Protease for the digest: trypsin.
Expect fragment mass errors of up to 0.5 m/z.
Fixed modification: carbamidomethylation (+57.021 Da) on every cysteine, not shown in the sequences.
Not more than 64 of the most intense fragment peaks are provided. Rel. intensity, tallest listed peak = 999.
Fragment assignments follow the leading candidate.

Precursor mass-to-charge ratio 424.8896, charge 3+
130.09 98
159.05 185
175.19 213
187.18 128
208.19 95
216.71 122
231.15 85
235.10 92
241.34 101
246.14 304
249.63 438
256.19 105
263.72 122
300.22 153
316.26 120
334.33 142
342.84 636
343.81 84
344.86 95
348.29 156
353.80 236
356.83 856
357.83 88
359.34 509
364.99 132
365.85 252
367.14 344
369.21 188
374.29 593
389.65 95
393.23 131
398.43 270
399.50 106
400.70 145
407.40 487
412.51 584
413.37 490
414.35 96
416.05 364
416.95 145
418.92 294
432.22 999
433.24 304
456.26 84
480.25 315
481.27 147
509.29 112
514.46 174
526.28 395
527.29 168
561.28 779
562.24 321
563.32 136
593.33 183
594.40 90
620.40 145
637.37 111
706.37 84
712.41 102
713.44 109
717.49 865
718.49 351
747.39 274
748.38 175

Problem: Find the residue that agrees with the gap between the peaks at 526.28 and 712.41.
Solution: Observed difference: 186.13. Matching residue: tryptophan (W). Residue mass: 186.08.

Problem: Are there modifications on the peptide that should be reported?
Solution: No, none to report.

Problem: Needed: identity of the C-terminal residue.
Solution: Arginine (R).

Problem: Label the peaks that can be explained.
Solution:
- y3, 432.22
- b5^2, 356.83
- y4, 561.28
- y5^2, 374.29
- b4, 526.28
- b8^3, 367.14
- y4 13C, 562.24
- y2, 246.14
- y3 13C, 433.24
- parent-H2O^3, 418.92
- y5, 747.39
- y1, 175.19
- immonium W, 159.05
- b7^2, 514.46
- b4 13C, 527.29
- b4^2, 263.72
- b5, 712.41

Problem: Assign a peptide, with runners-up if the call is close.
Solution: KHFIWEWAR
ID confidence: 99%

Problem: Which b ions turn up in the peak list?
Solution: b4, b5, b7 and b8.

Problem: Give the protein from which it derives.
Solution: Glycosyl transferase CAP10 domain-containing protein (CHLRE_09g387652v5, A0A2K3DDX1), residues 188 to 196.

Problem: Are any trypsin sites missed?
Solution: No cut occurred after K1, so the count is 1.